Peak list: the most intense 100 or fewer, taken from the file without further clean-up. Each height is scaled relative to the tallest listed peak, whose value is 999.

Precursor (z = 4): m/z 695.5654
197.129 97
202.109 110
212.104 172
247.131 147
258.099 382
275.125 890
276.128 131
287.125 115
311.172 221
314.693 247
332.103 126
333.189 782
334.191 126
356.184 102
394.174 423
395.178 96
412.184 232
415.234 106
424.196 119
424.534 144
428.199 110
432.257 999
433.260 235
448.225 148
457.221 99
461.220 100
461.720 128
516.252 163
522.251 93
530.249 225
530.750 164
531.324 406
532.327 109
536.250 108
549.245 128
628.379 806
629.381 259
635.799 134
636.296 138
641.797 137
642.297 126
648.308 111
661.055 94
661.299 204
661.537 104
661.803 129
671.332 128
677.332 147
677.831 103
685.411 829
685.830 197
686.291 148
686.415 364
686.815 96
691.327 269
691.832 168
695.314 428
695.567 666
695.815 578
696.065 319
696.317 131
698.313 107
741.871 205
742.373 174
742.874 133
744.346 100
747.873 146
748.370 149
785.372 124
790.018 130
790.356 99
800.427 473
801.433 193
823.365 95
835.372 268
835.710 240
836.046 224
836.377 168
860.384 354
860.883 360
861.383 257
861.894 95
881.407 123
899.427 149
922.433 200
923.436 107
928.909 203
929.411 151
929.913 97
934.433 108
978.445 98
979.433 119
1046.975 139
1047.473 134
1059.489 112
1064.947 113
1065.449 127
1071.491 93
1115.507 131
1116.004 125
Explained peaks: no assignments
Ranking: no confident match
Precursor neutral mass: 2778.232 Da

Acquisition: Experimental condition: organism: Homo sapiens; material: cell line lysate, R-catcher-enriched proteins; treatment: R-catcher pull-down (N-terminal arginylation binder); extract: whole-protein tryptic digest, high-pH RPLC fractionated; fraction: high-pH fraction 09. The digestion used trypsin. Instrument: Q Exactive, HCD.